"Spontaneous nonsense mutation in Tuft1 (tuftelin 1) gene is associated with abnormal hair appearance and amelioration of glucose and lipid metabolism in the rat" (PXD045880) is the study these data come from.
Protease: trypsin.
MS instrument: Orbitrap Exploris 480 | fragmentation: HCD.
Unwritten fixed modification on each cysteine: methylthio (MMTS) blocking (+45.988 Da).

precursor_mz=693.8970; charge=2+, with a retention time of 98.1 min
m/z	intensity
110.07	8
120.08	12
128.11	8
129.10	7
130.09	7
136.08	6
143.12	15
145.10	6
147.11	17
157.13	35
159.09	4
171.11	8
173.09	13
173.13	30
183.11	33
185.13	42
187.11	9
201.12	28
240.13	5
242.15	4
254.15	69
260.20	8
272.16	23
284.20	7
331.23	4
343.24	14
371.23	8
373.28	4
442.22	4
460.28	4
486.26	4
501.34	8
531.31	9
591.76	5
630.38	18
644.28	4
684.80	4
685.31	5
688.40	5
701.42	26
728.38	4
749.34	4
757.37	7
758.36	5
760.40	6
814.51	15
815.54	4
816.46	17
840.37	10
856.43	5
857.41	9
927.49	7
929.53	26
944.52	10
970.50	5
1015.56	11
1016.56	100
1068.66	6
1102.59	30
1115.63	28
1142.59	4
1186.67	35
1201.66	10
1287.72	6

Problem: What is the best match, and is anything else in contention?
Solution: VTAVSDIAEQLLK (high)

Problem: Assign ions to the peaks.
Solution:
mz,ion
1016.56,y9
254.15,b3-H2O
1186.67,y11
183.11,b2-H2O
173.13,a2
1115.63,y10
201.12,b2
929.53,y8
701.42,y6
272.16,b3
630.38,y5
147.11,y1
814.51,y7
143.12,internal-AV-CO
173.09,internal-TA
187.11,internal-VS
501.34,y4
260.20,y2
171.11,internal-AV
129.10,y1-H2O
130.09,y1-NH3
1287.72,y12
145.10,internal-TA-CO
373.28,y3
242.15,internal-QL
Likely also present: ALVSAQWVAEALK/2 at m/z 693.40, with b2 185.13, b3 284.20, y3 331.23, y4 460.28, y5 531.31, y7 816.46, y8 944.52, y9 1015.56, y10 1102.59, y11 1201.66